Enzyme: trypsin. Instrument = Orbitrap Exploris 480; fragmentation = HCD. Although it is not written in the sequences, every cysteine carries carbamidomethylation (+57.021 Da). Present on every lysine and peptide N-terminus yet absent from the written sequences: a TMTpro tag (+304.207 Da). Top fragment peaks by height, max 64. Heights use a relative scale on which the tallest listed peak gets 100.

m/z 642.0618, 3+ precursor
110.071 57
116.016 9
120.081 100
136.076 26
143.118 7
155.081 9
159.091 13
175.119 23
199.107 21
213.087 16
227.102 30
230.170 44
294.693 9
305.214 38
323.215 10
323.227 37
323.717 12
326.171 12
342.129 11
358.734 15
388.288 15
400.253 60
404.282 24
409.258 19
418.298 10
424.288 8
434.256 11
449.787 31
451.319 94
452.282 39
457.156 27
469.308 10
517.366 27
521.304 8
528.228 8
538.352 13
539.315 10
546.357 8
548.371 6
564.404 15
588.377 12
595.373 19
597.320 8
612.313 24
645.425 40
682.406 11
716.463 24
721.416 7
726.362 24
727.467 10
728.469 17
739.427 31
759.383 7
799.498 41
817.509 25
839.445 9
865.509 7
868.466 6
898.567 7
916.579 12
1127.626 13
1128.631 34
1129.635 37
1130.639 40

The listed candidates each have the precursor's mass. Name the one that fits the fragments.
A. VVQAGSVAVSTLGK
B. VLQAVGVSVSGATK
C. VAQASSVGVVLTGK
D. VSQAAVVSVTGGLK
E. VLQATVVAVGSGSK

VLQATVVAVGSGSK, option E. Matching the b and y ions to the spectrum gives 2 for A, 5 for B, 2 for C, 3 for D and 11 for E.

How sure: very strong, 99%
Fragment ions: 305.214 whole tag; 404.282 b1; 451.319 y1; 517.366 b2; 538.352 y2; 595.373 y3; 645.425 b3; 682.406 y4; 716.463 b4; 721.416 y5-H2O; 739.427 y5; 799.498 b5-H2O; 817.509 b5; 898.567 b6-H2O; 916.579 b6